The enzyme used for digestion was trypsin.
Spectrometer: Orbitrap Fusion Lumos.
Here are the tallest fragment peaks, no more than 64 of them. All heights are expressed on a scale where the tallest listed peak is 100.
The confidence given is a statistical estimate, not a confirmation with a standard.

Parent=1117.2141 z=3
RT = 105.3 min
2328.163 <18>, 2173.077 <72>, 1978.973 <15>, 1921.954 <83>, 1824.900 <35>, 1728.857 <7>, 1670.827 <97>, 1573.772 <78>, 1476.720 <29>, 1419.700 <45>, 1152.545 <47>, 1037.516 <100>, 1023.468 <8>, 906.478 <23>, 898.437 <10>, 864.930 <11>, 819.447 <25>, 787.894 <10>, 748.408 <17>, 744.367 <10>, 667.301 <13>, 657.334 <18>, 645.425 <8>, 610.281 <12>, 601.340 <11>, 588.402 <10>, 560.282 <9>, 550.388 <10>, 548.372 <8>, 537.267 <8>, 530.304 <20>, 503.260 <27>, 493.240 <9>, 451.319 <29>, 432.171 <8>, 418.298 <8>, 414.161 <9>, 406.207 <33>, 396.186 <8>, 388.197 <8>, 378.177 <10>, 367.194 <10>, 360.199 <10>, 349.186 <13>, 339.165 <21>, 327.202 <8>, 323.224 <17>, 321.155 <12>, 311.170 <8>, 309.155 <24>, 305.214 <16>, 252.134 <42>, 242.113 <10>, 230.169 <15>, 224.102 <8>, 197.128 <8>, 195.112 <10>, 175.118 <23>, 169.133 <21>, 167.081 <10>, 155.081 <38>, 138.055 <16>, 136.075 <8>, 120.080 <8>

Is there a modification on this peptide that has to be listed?
The answer is no.

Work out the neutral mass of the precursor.
M = (m/z − 1.00728) × 3 = 3348.620 Da.

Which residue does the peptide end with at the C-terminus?
Arginine, R.

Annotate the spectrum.
120.080 [imm(F)], 155.081 [internal GP], 169.133 [internal PV-CO], 175.118 [y(1)], 195.112 [internal PP], 197.128 [internal PV], 224.102 [internal PGS-H2O], 242.113 [internal PGS], 252.134 [internal GPP], 309.155 [internal GPPG], 311.170 [internal GPVG], 339.165 [internal PPGS], 349.186 [internal PGPP], 360.199 [y(3)], 396.186 [internal PGSPG], 406.207 [internal PGPPG], 414.161 [b(5)-H2O], 432.171 [b(5)], 493.240 [internal PPGSPG], 503.260 [internal PGPPGP], 530.304 [y(5)], 537.267 [internal PGPGID], 601.340 [y(6)], 610.281 [b(7)-H2O], 667.301 [b(8)-H2O], 748.408 [y(7)], 819.447 [y(8)], 906.478 [y(9)], 1023.468 [b(12)], 1037.516 [y(10)], 1152.545 [y(11)], 1419.700 [y(14)], 1476.720 [y(15)], 1573.772 [y(16)], 1670.827 [y(17)], 1824.900 [y(19)], 1921.954 [y(20)], 1978.973 [y(21)], 2173.077 [y(23)]

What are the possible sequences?
SGETGPVGPPGSPGPPGPPGPPGPGIDMSAFAGLGQR, 99%